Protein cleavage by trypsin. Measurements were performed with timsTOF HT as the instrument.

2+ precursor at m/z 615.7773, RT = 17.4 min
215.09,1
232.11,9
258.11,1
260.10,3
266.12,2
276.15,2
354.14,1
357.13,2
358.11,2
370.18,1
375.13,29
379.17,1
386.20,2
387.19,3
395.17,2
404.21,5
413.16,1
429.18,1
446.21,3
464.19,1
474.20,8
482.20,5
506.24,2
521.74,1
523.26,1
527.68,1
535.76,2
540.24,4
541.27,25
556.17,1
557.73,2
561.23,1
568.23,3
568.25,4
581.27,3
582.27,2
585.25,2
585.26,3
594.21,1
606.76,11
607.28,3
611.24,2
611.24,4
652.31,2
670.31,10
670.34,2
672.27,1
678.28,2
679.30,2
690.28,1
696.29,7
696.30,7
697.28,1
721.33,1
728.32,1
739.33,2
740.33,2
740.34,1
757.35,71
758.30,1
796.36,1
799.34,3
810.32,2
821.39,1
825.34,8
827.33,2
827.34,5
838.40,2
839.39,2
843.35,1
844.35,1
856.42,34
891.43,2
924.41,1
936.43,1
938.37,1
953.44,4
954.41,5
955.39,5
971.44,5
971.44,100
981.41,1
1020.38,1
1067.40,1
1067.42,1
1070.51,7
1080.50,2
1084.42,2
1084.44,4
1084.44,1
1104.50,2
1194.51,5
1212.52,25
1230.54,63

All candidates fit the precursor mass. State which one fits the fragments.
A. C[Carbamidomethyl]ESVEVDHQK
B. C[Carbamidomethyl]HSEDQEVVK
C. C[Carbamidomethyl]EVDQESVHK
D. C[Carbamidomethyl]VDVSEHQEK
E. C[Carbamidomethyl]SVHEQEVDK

Choice D, C[Carbamidomethyl]VDVSEHQEK.

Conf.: near certain, 99%
Matched peaks: 232.11: a2; 258.11: QE internal; 260.10: b2; 266.12: HQ internal; 276.15: y2; 354.14: SEH internal; 357.13: b3-H2O; 375.13: b3; 379.17: y6²⁺; 386.20: y3-H2O; 387.19: y3-NH3; 395.17: EHQ internal; 404.21: y3; 446.21: a4; 474.20: b4; 482.20: SEHQ internal; 523.26: y4-H2O; 535.76: y9²⁺; 541.27: y4; 561.23: b5; 606.76: parent-H2O²⁺; 652.31: y5-H2O; 670.31: y5; 672.27: b6-H2O; 690.28: b6; 739.33: y6-H2O; 740.33: y6-NH3; 757.35: y6; 799.34: a7; 827.34: b7; 838.40: y7-H2O; 839.39: y7-NH3; 856.42: y7; 938.37: b8-NH3; 953.44: y8-H2O; 954.41: y8-NH3; 955.39: b8; 971.44: y8; 1067.42: b9-NH3; 1070.51: y9; 1084.44: b9; 1230.54: parent